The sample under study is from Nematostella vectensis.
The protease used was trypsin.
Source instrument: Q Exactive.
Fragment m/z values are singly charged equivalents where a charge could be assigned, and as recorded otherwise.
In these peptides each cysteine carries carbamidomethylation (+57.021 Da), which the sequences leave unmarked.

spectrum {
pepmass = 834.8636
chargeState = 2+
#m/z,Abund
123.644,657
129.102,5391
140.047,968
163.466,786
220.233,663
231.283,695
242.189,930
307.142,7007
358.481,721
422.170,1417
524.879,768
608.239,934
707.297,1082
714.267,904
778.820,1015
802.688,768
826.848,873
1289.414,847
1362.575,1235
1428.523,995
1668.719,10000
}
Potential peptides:
1. IKDSDCKDVADDCK | 90%
Modifications: only the fixed ones
Calculated monoisotopic mass: 1667.7131 Da
Precursor error: -0.3 ppm
Intensity explained: 75%
Backbone bonds with an ion: 5 of 13
Order taken from the database: I1-K2, D3-D8, A10-D11, C13-K14
Peak annotations: 129.102: y1-H2O | 242.189: b2 | 307.142: y2 | 422.170: y3 | 608.239: y5 | 707.297: y6 | 714.267: y12++ | 1362.575: b12 | 1668.719: precursor